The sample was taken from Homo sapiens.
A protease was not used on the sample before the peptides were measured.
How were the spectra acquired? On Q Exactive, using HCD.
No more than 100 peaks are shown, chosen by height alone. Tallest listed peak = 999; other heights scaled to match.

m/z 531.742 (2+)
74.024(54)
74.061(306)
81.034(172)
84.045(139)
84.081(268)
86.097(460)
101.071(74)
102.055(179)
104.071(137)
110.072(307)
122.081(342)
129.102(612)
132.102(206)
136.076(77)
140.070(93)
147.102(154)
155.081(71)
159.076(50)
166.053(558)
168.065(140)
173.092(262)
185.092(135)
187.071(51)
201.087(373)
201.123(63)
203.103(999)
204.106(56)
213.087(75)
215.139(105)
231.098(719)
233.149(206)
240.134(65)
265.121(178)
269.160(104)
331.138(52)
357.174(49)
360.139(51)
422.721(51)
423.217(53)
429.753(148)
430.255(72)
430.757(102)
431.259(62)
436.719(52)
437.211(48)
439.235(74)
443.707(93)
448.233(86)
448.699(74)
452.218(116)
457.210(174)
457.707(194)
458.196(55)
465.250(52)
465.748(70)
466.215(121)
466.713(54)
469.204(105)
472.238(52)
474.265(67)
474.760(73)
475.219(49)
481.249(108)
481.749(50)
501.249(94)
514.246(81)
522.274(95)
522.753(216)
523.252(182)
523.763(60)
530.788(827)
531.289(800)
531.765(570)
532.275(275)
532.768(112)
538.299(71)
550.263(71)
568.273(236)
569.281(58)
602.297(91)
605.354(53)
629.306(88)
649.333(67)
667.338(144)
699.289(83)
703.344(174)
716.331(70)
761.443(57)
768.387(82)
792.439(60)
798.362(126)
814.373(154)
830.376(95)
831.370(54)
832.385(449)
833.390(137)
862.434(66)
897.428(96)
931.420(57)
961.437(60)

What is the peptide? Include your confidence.
TEETTHVVM[+15.9949], 0.99

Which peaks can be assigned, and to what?
203.10 = a2, 231.10 = b2, 166.05 = y1, 832.39 = y7, 110.07 = immonium H, 74.06 = a1, 102.06 = immonium E, 265.12 = y2, 703.34 = y6, 814.37 = y7-18, 84.05 = immonium E-18, 833.39 = y7+i, 798.36 = b7, 469.20 = internal ETTH, 897.43 = b8, 501.25 = y4, 602.30 = y5, 699.29 = b6, 768.39 = y7-64, 213.09 = b2-18, 538.30 = y5-64, 201.12 = y2-64, 961.44 = y8, 204.11 = a2+i, 360.14 = b3
Likely co-fragmented peptide: AEKHYSNTL, 2+, precursor 531.76. Ions: 132.10 = y1, 201.09 = b2, 233.15 = y2, 629.31 = b5, 716.33 = b6, 830.38 = b7, 931.42 = b8